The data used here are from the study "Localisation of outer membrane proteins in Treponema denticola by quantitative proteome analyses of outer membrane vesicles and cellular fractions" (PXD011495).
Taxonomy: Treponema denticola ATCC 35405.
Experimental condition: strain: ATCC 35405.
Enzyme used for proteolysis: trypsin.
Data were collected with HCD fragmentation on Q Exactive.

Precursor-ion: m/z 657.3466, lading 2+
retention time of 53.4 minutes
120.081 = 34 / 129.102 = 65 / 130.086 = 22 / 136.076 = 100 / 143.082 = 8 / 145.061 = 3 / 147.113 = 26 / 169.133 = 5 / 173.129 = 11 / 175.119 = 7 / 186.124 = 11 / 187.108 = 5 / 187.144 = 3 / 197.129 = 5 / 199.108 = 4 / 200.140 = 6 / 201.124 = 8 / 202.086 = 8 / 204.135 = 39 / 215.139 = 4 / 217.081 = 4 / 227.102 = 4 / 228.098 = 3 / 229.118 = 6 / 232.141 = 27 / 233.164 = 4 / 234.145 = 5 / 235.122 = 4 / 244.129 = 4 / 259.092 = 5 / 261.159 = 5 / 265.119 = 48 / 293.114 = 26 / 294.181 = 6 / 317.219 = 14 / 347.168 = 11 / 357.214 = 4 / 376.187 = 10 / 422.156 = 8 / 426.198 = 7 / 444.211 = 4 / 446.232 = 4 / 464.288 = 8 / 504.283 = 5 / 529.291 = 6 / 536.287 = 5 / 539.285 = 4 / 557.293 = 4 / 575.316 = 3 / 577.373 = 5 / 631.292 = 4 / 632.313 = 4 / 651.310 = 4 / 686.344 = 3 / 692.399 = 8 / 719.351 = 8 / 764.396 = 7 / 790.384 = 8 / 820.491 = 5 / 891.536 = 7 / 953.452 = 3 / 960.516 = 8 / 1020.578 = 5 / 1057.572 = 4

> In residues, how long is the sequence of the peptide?
The peptide has 13 residues.

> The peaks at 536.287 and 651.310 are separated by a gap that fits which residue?
That is a gap of 115.023, so it matches aspartate (D) (residue mass 115.027).

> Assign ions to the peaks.
147.113: y1, 294.181: y2, 536.287: y5, 651.310: y6, 764.396: y7, 960.516: y9, 1057.572: y10, 529.291: y10++, 143.082: b2, 129.102: y1-H2O, 130.086: y1-NH3, 120.081: immonium F

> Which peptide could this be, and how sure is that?
- AANPPVIDGNAFK | firm, 99%

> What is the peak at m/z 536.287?
The m/z 536.287 peak is y5, meaning the last 5 residues (GNAFK), charge 1+.

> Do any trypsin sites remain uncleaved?
No, none.

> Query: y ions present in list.
y1, y2, y5, y6, y7, y9 and y10.